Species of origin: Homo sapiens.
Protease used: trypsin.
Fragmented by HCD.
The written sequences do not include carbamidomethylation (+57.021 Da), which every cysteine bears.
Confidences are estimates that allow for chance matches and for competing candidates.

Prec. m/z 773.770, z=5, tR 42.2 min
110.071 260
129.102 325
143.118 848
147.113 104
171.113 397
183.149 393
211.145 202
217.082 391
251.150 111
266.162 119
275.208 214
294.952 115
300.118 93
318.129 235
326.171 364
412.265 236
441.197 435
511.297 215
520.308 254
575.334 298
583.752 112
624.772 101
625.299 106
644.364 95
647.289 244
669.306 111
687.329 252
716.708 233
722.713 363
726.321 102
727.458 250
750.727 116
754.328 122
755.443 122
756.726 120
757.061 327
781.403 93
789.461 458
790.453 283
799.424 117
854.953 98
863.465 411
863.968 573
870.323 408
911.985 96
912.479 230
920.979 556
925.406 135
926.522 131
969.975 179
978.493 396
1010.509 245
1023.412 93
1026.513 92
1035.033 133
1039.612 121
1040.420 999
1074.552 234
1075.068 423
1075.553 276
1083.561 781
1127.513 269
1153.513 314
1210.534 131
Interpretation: AVTDTHENGDLGTASETPLDDGASKLDDLHTLYHKK (good, 90%)
Modifications: none; Molecular formula: C164H258N46O62; Theoretical neutral mass: 3863.8450 Da; Matched intensity: 79%; Protein: Golgi-associated PDZ and coiled-coil motif-containing protein (GOPC, Q9HD26); Protein positions: 425-460
Annotation: 147.113 -> y_1, 275.208 -> y_2, 412.265 -> y_3, 575.334 -> y_4, 789.461 -> y_6, 926.522 -> y_7, 1039.612 -> y_8, 520.308 -> y_8++, 799.424 -> y_13++, 863.465 -> y_15++, 920.979 -> y_16++, 978.493 -> y_17++, 1035.033 -> y_18++, 1083.561 -> y_19++, 722.713 -> y_19+++, 171.113 -> b_2, 625.299 -> b_6, 754.328 -> b_7, 925.406 -> b_9, 1040.420 -> b_10, 1153.513 -> b_11, 1210.534 -> b_12, 129.102 -> y_1-H2O, 511.297 -> y_8-H2O++, 854.953 -> y_15-NH3++, 911.985 -> y_16-H2O++, 912.479 -> y_16-NH3++, 969.975 -> y_17-NH3++, 1026.513 -> y_18-NH3++, 1074.552 -> y_19-H2O++, 1075.068 -> y_19-NH3++, 1023.412 -> b_10-NH3, 647.289 -> b_13-H2O++, 726.321 -> b_15-H2O++, 143.118 -> a_2, 183.149 -> int(PL-CO), 211.145 -> int(PL), 217.082 -> int(TD), 251.150 -> int(LH), 266.162 -> int(HK), 300.118 -> int(TDT-H2O), 318.129 -> int(TDT), 326.171 -> int(PLD), 441.197 -> int(PLDD), 110.071 -> imm H, 863.968 -> y_15++ M+1